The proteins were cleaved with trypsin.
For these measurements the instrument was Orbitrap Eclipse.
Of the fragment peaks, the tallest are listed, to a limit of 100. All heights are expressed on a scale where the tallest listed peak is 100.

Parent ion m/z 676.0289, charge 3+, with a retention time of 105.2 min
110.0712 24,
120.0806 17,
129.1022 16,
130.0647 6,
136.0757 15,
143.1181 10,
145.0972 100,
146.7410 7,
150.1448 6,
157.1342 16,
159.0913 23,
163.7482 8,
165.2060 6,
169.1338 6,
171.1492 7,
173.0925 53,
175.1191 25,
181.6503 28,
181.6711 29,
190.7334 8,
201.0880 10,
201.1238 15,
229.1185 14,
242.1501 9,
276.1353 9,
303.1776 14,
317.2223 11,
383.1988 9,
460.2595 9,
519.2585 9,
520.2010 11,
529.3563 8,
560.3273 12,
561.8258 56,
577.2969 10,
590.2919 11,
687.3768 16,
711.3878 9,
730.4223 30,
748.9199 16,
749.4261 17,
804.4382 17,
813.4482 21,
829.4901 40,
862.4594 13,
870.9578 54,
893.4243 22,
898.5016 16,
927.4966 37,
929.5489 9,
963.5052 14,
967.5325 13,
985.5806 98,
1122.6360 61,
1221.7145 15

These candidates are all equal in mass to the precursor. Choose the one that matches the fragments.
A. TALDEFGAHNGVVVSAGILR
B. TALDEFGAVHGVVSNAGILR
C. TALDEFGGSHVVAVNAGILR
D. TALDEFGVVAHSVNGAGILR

Option B.

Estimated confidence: 99%
Peak annotations:
110.0712  immonium H
120.0806  immonium F
145.0972  a2
173.0925  b2
175.1191  y1
201.1238  int LD-28
229.1185  int LD
242.1501  int AGI
276.1353  int FGA
383.1988  b4-18
561.8258  y11^2
590.2919  b12-18^2
730.4223  y7
748.9199  y15^2
749.4261  y15^2 iso1
804.4382  y16-18^2
813.4482  y16^2
829.4901  y8
870.9578  y17^2
927.4966  y18^2
985.5806  y10
1122.6360  y11
1221.7145  y12